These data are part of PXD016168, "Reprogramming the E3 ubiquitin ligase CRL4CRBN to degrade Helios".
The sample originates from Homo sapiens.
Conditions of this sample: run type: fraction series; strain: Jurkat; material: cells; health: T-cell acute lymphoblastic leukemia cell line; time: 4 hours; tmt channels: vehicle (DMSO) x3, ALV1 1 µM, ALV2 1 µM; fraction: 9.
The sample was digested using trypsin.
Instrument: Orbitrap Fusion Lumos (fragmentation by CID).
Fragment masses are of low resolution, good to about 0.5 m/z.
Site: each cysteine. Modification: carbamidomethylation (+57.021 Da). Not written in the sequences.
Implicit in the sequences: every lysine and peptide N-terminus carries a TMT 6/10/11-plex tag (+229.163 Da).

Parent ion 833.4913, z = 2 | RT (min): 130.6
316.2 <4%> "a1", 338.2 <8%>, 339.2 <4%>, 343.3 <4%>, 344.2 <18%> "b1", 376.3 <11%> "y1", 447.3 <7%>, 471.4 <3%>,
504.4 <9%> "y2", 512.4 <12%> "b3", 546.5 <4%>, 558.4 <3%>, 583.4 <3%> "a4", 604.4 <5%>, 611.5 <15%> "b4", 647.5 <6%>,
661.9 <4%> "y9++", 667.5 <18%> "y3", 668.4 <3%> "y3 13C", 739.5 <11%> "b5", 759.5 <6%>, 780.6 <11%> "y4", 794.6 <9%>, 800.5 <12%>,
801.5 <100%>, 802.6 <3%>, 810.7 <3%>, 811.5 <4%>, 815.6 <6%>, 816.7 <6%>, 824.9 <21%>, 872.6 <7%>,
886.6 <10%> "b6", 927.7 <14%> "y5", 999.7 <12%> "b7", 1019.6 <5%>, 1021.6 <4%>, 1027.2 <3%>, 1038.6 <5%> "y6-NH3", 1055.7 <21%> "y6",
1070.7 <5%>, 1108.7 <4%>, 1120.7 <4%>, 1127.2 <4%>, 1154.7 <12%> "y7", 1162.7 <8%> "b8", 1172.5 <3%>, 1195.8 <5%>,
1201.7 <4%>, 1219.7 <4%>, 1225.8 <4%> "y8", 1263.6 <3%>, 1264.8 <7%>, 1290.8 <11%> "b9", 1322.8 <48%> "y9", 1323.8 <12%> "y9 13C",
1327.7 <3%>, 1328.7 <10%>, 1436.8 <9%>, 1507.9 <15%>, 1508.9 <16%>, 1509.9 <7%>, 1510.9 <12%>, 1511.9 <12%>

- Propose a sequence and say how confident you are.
  NPAVQFLYQK
ID confidence: 0.99
Alternative assignments: none close

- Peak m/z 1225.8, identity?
  Ion y8 is the peak at m/z 1225.8: the last 8 residues (AVQFLYQK), charge 1+.

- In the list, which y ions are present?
  y1, y2, y3, y4, y5, y6, y7, y8 and y9.

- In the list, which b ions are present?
  b1, b3, b4, b5, b6, b7, b8 and b9.

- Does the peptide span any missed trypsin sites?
  Missed cleavages: none.